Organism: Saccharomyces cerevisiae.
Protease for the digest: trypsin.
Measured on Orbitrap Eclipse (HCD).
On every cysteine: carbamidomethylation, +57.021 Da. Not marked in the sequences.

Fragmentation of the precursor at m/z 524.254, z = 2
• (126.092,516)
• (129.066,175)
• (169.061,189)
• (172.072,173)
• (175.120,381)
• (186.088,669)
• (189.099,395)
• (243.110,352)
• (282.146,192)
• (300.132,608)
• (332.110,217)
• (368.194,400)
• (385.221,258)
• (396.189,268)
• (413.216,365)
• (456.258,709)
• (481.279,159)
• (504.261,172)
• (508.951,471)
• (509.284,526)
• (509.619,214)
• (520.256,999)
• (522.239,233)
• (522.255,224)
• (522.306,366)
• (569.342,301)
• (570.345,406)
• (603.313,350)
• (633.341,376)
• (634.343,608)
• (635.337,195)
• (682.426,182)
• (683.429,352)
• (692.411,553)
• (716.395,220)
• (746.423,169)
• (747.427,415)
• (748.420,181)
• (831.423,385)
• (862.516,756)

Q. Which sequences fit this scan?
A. TDDLEDALR (99%)

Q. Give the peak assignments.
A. y1 = 175.120, b3 = 332.110, y4-H2O = 456.258, y5 = 603.313, y6 = 716.395, y7 = 831.423

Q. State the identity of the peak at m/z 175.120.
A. The ion observed at m/z 175.120 is y1. It represents the last residue (R), charge 1+.